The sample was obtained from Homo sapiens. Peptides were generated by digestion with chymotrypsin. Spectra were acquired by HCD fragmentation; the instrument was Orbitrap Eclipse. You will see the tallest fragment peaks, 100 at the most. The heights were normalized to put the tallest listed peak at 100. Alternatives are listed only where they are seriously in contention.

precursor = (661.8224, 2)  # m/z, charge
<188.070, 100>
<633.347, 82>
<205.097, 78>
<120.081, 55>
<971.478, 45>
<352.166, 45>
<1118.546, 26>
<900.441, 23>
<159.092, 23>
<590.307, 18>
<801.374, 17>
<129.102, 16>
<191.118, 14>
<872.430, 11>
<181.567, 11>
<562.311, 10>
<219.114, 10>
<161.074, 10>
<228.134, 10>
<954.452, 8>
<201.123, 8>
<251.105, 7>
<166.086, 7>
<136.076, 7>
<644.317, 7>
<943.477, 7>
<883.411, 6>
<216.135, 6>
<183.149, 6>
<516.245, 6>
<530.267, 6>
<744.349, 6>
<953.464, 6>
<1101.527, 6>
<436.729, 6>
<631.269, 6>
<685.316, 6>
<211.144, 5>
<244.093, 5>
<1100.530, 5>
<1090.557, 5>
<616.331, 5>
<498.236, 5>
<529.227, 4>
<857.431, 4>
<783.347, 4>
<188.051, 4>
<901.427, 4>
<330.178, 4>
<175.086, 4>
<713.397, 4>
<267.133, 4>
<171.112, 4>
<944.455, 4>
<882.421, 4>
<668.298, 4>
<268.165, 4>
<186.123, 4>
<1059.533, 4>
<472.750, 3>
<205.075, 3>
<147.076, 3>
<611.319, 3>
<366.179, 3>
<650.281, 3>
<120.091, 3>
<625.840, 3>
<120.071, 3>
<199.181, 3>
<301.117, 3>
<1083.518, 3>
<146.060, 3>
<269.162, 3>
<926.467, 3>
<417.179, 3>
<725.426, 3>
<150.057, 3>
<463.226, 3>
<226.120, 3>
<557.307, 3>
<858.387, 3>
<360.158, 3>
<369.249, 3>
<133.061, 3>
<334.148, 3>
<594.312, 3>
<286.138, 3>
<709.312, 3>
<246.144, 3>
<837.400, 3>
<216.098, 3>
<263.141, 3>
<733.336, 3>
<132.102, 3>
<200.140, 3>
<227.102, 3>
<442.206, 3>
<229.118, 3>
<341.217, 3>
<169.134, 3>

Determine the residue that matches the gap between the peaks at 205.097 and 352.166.
The residue matching the gap of 147.069 is phenylalanine (F), residue mass 147.068.

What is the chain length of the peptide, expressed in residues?
Number of residues: 12.

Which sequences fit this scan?
SKNGEDLGVAFW - very high, 99%

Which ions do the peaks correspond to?
120.08	imm(F)
159.09	imm(W)
171.11	int. LG
191.12	int. AF-CO
201.12	int. DL-CO
205.10	y(1)
216.14	b(2)
219.11	int. AF
228.13	int. GVA
229.12	int. DL
286.14	int. DLG
301.12	int. NGE
330.18	b(3)
341.22	int. LGVA
352.17	y(2)
498.24	b(5)-H2O
516.25	b(5)
631.27	b(6)
744.35	b(7)
801.37	b(8)
883.41	b(9)-NH3
900.44	b(9)
953.46	b(10)-H2O
954.45	b(10)-NH3
971.48	b(10)
1090.56	a(11)
1100.53	b(11)-H2O
1101.53	b(11)-NH3
1118.55	b(11)

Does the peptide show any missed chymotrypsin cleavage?
2 altogether: after L7 and F11.